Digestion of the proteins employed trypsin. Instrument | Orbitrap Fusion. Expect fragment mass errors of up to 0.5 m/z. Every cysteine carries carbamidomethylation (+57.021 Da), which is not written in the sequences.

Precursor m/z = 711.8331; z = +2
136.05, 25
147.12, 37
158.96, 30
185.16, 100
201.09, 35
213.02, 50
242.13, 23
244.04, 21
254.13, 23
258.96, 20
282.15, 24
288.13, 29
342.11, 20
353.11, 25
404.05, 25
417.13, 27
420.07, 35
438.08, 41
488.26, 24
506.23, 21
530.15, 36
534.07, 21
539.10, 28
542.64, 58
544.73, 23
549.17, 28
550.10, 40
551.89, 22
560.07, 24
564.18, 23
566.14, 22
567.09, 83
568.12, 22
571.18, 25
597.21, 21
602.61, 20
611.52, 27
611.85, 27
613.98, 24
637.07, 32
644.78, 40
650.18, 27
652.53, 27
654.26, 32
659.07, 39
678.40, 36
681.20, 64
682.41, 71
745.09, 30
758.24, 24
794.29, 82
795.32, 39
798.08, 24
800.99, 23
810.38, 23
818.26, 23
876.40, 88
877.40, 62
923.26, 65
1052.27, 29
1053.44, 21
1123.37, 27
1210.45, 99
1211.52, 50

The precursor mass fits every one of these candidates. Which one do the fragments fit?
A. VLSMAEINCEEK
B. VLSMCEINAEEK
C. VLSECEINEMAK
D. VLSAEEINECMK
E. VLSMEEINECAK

Candidate D. Matching b and y ions: 4 for A, 5 for B, 5 for C, 10 for D and 5 for E.

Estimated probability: 99%
Explained peaks:
147.12: y1
185.16: a2
213.02: b2
282.15: b3-H2O
353.11: b4-H2O
420.07: y3-H2O
438.08: y3
549.17: y4-H2O
567.09: y4
568.12: y4+i
681.20: y5
794.29: y6
795.32: y6+i
923.26: y7
1052.27: y8
1053.44: y8+i
1123.37: y9
1210.45: y10
1211.52: y10+i